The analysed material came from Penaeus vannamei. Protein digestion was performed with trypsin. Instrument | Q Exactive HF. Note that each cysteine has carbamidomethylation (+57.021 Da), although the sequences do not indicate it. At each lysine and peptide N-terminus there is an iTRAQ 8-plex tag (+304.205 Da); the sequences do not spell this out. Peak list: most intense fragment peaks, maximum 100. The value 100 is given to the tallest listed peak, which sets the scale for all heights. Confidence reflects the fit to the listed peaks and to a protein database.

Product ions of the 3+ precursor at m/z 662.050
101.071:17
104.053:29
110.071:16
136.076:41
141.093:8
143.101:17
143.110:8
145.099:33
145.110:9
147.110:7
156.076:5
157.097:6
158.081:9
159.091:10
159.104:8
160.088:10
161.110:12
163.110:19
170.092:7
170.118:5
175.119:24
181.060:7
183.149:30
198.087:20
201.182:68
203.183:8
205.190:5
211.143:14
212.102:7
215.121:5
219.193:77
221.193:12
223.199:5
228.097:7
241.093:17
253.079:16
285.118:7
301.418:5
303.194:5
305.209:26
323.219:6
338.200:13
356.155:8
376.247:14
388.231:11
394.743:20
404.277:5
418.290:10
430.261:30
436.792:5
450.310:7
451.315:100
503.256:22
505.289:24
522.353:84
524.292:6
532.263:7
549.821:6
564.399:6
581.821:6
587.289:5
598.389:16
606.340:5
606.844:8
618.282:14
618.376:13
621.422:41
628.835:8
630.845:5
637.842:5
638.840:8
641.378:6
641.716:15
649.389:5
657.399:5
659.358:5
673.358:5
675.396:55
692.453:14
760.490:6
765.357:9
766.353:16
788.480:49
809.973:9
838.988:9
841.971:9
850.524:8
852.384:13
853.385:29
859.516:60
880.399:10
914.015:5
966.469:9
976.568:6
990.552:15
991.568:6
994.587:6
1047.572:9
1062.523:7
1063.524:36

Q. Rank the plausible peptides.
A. AEIGIAMGSGTAVAK, 0.99

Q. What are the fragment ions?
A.
- y1, 451.315
- y2, 522.353
- b6, 859.516
- b4, 675.396
- b5, 788.480
- y3, 621.422
- imm(M), 104.053
- intact tag, 305.209
- b2, 505.289
- b7, 990.552
- b1, 376.247
- y4, 692.453
- b3, 618.376
- b8, 1047.572
- y6, 850.524
- y8-H2O, 976.568
- y8, 994.587

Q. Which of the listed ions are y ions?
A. y1, y2, y3, y4, y6 and y8.

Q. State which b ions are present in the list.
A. b1, b2, b3, b4, b5, b6, b7 and b8.

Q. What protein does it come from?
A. Calcium-transporting ATPase (U5HSJ7), residues 714 to 728 (not unique: other genes encoding it, 4).

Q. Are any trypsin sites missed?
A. Missed cleavages: none.